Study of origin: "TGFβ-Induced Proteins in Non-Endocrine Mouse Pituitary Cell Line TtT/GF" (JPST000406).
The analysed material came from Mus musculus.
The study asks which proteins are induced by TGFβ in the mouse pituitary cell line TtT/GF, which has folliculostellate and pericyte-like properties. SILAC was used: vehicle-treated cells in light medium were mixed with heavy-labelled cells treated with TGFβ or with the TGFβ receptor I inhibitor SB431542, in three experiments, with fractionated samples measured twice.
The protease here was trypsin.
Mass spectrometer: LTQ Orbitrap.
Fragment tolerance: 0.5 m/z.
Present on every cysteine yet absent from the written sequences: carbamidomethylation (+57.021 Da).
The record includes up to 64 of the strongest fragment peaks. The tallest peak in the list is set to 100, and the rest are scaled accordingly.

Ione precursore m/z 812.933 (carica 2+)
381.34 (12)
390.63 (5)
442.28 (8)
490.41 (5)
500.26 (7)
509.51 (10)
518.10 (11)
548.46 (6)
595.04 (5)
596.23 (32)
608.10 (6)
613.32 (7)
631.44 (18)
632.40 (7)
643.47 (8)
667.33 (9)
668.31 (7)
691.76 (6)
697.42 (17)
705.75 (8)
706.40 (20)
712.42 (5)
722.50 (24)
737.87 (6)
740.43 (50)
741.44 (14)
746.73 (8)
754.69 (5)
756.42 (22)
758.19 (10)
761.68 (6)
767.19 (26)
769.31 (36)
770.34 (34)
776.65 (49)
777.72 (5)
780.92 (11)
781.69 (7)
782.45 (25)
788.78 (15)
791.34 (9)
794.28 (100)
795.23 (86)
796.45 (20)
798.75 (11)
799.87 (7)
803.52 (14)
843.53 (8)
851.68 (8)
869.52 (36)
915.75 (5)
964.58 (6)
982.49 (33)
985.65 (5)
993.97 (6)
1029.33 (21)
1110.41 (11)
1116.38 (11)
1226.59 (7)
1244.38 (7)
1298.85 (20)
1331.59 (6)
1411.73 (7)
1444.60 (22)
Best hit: NVLSTQLSDASQSLR(+6.02), probability 99%
Modified residues: a heavy SILAC label on R15; Molecular formula: C60[13C]6H115N21O26; Share of listed intensity explained: 33%; Cleavages seen: 12 of 14; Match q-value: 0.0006; Order taken from the database: N1-V2, S4-T5
Ions assigned: 381.34 y3, 509.51 y4, 596.23 y5, 643.47 b6, 667.33 y6, 697.42 y13-H2O++, 706.40 y13++, 756.42 b7, 782.45 y7, 843.53 b8, 869.52 y8, 964.58 y9-H2O, 982.49 y9, 1029.33 b10, 1110.41 y10, 1116.38 b11, 1226.59 b12-H2O, 1298.85 y12, 1331.59 b13, 1411.73 y13, 1444.60 b14